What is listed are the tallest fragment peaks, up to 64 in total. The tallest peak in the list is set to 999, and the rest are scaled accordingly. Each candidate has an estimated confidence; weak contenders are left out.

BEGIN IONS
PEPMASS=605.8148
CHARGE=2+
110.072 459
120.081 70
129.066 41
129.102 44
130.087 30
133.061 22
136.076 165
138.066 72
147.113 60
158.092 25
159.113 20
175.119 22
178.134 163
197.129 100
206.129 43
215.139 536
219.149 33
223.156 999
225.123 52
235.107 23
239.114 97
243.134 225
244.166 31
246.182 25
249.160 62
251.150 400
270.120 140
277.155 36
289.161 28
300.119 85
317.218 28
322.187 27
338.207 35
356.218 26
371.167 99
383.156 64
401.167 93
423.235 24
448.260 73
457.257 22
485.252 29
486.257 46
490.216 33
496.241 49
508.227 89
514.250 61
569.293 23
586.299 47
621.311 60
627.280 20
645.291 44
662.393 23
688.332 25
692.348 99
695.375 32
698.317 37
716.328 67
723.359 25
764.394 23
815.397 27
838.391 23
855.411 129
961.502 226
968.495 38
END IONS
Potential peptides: {"EIIYALHTHN": 0.99}
Elemental formula: C55H83N15O16
Monoisotopic mass: 1209.6142 Da
Mass error: +0.7 ppm
Stretches of unproven order: E1-I2
Fragment assignments: 215.139 (a2); 110.072 (imm H); 243.134 (b2); 136.076 (imm Y); 270.120 (y2); 855.411 (y7); 692.348 (y6); 371.167 (y3); 508.227 (y4); 621.311 (y5); 225.123 (b2-H2O); 968.495 (y8); 338.207 (b3-H2O); 490.216 (y4-H2O); 485.252 (internal YALH); 322.187 (internal ALH); 356.218 (b3); 423.235 (internal ALHT); 838.391 (y7-NH3); 133.061 (y1)

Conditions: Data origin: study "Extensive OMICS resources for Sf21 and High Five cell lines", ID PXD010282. The study covers Spodoptera frugiperda and Trichoplusia ni. Experimental condition: strain: Sf21; material: cells; extract: tryptic peptides, high pH reversed-phase prefractionated; method: MaxQuant Andromeda peak list, HCD FTMS. Protease: trypsin. Processing: isotope clusters collapsed and converted to charge 1; other peaks left as measured.